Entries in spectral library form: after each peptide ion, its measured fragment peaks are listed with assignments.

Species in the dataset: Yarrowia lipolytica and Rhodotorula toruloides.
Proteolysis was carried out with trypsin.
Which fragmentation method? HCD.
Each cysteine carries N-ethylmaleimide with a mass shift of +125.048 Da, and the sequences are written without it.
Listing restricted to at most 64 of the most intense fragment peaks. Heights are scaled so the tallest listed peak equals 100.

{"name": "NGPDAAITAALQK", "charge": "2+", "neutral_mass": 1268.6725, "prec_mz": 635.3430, "moz": [129.102, 147.113, 170.042, 172.072, 178.117, 178.328, 200.761, 213.088, 215.140, 224.103, 224.616, 242.151, 247.109, 252.097, 258.146, 264.135, 269.125, 270.110, 275.172, 278.864, 284.124, 292.130, 341.144, 350.095, 355.164, 366.140, 367.126, 384.148, 388.258, 392.153, 410.170, 412.186, 420.154, 428.250, 438.165, 440.247, 455.194, 459.294, 481.204, 489.271, 491.191, 509.201, 522.270, 525.264, 526.230, 530.329, 540.813, 549.815, 578.323, 583.318, 617.304, 625.828, 626.339, 631.381, 744.466, 815.503, 886.540, 939.556, 954.435, 977.537, 1001.565, 1026.421, 1098.621, 1165.614], "I": [7, 11, 4, 8, 5, 10, 4, 10, 7, 6, 5, 5, 6, 6, 10, 5, 9, 7, 15, 6, 8, 8, 6, 6, 11, 6, 15, 6, 13, 8, 12, 11, 5, 5, 19, 6, 8, 13, 5, 13, 7, 28, 7, 6, 9, 19, 7, 100, 12, 8, 6, 12, 27, 77, 91, 88, 30, 6, 7, 25, 23, 11, 27, 9], "annotation": ["y1-H2O", "y1", "", "b2", "", "", "", "PD internal", "IT internal", "", "", "LQ internal", "", "b3-NH3", "y2-NH3", "", "b3", "GPD internal", "y2", "", "PDA internal", "", "", "", "PDAA internal", "b4-H2O", "b4-NH3", "b4", "y3", "", "", "", "", "", "b5-NH3", "", "b5", "y4", "", "", "", "b6-NH3", "", "", "b6", "y5", "y11-H2O(2+)", "y11(2+)", "y12(2+)", "", "", "", "parent-H2O(2+)", "y6", "y7", "y8", "y9", "", "", "", "y10", "", "y11", ""]}
ID confidence: near certain

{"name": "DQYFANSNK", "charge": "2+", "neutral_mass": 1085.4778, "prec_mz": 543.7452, "moz": [110.070, 110.078, 112.853, 115.049, 120.080, 129.064, 129.101, 133.050, 133.060, 136.075, 140.050, 142.487, 147.112, 166.061, 178.318, 209.055, 209.101, 216.098, 222.079, 223.156, 226.081, 227.065, 234.121, 244.066, 244.092, 251.149, 261.153, 283.143, 326.128, 327.130, 333.153, 344.120, 348.187, 362.130, 390.126, 397.161, 407.155, 449.251, 454.739, 462.230, 477.228, 483.743, 486.740, 520.750, 526.227, 533.266, 534.279, 534.763, 537.593, 537.919, 663.309, 680.335, 689.399, 759.441, 760.431, 771.414, 826.370, 834.402, 835.240, 835.414, 843.397, 954.433], "I": [11, 2, 2, 3, 5, 2, 9, 2, 37, 10, 2, 2, 5, 4, 6, 7, 2, 5, 3, 3, 11, 18, 4, 4, 70, 11, 7, 3, 3, 3, 3, 4, 13, 4, 4, 3, 15, 17, 4, 13, 5, 9, 11, 19, 9, 43, 5, 4, 4, 4, 3, 57, 7, 3, 6, 4, 5, 4, 3, 12, 100, 4], "annotation": ["", "", "", "", "imm F", "", "y1-H2O", "", "", "imm Y", "", "", "y1", "", "", "", "", "a2", "", "", "b2-H2O", "b2-NH3", "", "", "b2", "", "y2", "", "", "", "FAN internal", "", "y3", "", "b3-NH3", "", "b3", "", "", "y4", "y8-H2O(2+)", "", "", "", "", "y5", "", "", "", "", "y6-NH3", "y6", "", "", "", "", "y7-NH3", "", "", "", "y7", "y8-NH3"]}
ID confidence: near certain